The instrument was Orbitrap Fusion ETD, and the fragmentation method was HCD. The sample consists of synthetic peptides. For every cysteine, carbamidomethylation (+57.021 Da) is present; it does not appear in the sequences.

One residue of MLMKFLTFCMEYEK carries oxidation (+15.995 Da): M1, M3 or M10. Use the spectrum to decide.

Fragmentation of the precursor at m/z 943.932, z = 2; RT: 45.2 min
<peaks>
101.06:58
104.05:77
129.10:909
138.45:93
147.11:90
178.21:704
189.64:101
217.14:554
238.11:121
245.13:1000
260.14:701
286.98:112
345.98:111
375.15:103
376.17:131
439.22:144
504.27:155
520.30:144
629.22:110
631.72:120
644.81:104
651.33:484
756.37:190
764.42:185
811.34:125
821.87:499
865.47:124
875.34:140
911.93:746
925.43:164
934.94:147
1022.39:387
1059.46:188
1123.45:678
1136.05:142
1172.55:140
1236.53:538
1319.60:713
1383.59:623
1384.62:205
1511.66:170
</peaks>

Ion(s) y8 at 1123.45, y9 at 1236.53 and y10 at 1383.59: match for M10, no match for M3. The signal assigned to b2 at 245.13, y8 at 1123.45 and y10 at 1383.59 is compatible with M10 and not with M1. M10 is the site: MLMKFLTFCM[+15.9949]EYEK.

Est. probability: 99%
Peak labels:
104.05,immonium M
129.10,y1-H2O
147.11,y1
217.14,a2
245.13,b2
260.14,int(MK)
376.17,b3
439.22,y3
504.27,b4
520.30,int(LMKF)
651.33,b5
756.37,y11^2+
764.42,b6
811.34,y6-CH4SO
821.87,y12^2+
865.47,b7
875.34,y6
911.93,precursor-CH4SO^2+
934.94,precursor-H2O^2+
1022.39,y7
1059.46,y8-CH4SO
1123.45,y8
1172.55,b9
1236.53,y9
1319.60,b10
1383.59,y10
1511.66,y11